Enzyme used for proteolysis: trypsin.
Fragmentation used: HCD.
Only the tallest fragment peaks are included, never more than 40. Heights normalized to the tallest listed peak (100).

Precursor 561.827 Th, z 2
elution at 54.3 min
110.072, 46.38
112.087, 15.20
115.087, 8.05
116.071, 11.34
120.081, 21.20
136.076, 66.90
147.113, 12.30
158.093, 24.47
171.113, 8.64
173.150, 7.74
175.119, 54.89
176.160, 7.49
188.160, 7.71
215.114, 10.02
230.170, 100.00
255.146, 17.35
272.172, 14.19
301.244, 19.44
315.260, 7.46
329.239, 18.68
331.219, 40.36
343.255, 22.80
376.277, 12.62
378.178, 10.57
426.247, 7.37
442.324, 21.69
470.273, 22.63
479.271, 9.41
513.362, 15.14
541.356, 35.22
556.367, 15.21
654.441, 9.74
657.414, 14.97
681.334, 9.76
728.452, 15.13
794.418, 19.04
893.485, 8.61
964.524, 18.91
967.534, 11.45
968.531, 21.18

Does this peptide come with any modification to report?
Yes. Present: a TMT 6/10/11-plex tag on the N-terminus.

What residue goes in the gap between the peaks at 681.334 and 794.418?
The peaks are 113.084 apart, matching leucine or isoleucine (L/I) with residue mass 113.084.

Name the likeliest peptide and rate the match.
[TMT6plex]-VLGTGAYGR
Reliability: confident

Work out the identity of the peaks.
y1 (175.119) | y7 (681.334) | y8 (794.418) | b1 (329.239) | b2 (442.324) | b5 (657.414) | b6 (728.452) | y1-NH3 (158.093) | y2-NH3 (215.114) | y3-NH3 (378.178) | a1 (301.244) | Imm-R-NH3 (112.087) | Imm-Y (136.076) | intact tag (230.170)